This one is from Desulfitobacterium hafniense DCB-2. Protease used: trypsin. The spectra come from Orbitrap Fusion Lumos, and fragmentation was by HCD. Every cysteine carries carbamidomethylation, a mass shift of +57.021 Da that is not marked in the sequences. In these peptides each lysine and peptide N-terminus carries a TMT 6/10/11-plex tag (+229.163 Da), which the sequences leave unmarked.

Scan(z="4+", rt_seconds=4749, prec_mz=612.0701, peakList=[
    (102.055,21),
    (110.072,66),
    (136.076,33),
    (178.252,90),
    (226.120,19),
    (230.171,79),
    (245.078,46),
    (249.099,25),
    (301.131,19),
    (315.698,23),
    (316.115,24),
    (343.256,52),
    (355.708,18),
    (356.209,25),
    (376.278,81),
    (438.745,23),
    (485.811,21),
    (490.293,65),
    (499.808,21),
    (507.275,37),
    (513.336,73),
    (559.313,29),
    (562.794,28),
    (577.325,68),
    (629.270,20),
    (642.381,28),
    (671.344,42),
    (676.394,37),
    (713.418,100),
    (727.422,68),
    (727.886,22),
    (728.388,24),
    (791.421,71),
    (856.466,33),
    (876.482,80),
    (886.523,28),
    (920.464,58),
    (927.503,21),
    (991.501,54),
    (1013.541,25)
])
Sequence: LM[Oxidation]SVDQ[Deamidated]ALAEQHYAEHK - 99%
Mods: oxidation on M2 and deamidation on Q6
Error: +4.1 ppm
Matched intensity: 83%
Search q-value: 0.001
Protein: Nucleoside diphosphate kinase (ndk, B8FZD1)
Position in protein: 37-53
Taxon: Desulfitobacterium hafniense
Residues the ladder does not order: A9-Q11
Explained peaks:
- y4, 713.418
- y1, 376.278
- y5, 876.482
- whole tag, 230.171
- y2, 513.336
- b5, 791.421
- b5-CH4SO, 727.422
- b3, 577.325
- imm. H, 110.072
- b2, 490.293
- b6, 920.464
- b7, 991.501
- b1, 343.256
- DQ[Deamidated] internal, 245.078
- y9++, 671.344
- y6++, 507.275
- b4, 676.394
- b6-CH4SO, 856.466
- imm. Y, 136.076
- b3-H2O, 559.313
- y3, 642.381
- y7-NH3++, 562.794
- y6, 1013.541
- y10++ isotope, 728.388
- DQ[Deamidated]A internal, 316.115
- y5++, 438.745
- y10++, 727.886
- imm. E, 102.055
- b7-CH4SO, 927.503
- HY internal, 301.131